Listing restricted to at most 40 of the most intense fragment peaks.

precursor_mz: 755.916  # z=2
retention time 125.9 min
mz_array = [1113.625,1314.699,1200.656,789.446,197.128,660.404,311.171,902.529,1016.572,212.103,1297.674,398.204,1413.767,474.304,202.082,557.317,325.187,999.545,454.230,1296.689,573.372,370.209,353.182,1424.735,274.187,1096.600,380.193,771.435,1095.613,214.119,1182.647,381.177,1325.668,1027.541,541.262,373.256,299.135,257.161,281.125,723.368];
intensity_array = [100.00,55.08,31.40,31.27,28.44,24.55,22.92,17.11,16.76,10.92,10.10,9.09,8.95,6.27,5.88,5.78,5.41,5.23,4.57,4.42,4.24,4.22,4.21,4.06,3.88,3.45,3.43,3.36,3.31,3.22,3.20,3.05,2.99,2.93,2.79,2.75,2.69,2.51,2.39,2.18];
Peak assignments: y2 +VR 274.187, y3 +V 373.256, y4 +T 474.304, y5 +V 573.372, y6 +S 660.404, y7 +E 789.446, y8 +I 902.529, y9 +N 1016.572, y10 +P 1113.625, y10^2 557.317, y11 +S 1200.656, y12 +N 1314.699, y13 +V 1413.767, b2 +PV 197.128, b3 +N 311.171, b4 +S 398.204, y2-NH3 257.161, y7-H2O 771.435, y9-NH3 999.545, y10-H2O 1095.613, y10-NH3 1096.600, y11-H2O 1182.647, y12-H2O 1296.689, y12-NH3 1297.674, b4-H2O 380.193, b4-NH3 381.177, a4 370.209, NS internal 202.082, PN internal 212.103, VN internal 214.119, NSP-H2O internal 281.125, NSP internal 299.135, PNI internal 325.187, PNIE internal 454.230, PNIES internal 541.262
Candidates:
1) PVNSPNIESVTVVR (confidence 99%)
Mods: none | Calculated mass: 1509.8151 Da | Backbone bonds with an ion: 12 of 13 | Source protein: Large ribosomal subunit protein bL19 (rplS, Q8KD91) | Residues: 75-88 | Termini: one end was not made by the enzyme | Residues the ladder does not order: V13-R14

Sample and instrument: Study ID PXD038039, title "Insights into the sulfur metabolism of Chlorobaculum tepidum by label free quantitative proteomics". Material from Chlorobaculum tepidum TLS was analysed. The sample: material: whole cell lysate; time: 40 hours post incubation. The protein sample was treated with trypsin for digestion. Peptide fragmentation: HCD.